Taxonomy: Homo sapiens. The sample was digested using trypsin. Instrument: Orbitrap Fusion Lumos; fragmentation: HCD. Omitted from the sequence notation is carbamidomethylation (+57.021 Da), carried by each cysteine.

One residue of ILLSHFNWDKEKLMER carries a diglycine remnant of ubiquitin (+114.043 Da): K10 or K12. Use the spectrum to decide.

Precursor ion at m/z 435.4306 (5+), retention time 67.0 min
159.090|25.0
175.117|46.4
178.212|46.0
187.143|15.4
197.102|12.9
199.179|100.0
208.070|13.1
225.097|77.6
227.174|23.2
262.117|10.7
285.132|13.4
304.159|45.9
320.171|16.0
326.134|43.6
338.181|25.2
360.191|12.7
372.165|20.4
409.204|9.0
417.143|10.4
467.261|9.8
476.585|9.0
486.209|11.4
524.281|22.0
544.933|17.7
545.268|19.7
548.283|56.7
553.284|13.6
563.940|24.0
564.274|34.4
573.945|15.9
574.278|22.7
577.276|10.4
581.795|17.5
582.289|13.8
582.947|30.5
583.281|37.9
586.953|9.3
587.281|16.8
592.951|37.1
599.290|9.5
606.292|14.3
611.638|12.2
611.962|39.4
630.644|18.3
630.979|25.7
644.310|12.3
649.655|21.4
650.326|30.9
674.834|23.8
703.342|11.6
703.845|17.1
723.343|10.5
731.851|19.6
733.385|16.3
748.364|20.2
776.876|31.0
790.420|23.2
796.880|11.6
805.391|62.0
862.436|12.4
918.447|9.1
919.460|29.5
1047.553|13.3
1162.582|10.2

The ions y5 at 790.420 and y6 at 919.460 fit K12 and not K10. Result: site K12, ILLSHFNWDKEK[GG]LMER.

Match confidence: 98%
Peak annotations: 199.179 a2 | 225.097 int SH | 805.391 y11++ | 548.283 y4 | 175.117 y1 | 304.159 y2 | 611.962 y13+++ | 583.281 y12+++ iso1 | 582.947 y12+++ | 919.460 y6 | 338.181 int LSH | 159.090 immonium W | 674.834 y9++ | 790.420 y5 | 227.174 b2 | 524.281 y7++ | 649.655 y14+++ | 372.165 int SHF | 731.851 y10++ | 581.795 y8++ | 320.171 int LSH-H2O | 285.132 int HF | 1047.553 y7 | 197.102 int SH-CO | 796.880 y11-NH3++ | 486.209 int SHFN | 262.117 int FN | 723.343 y10-NH3++ | 1162.582 y8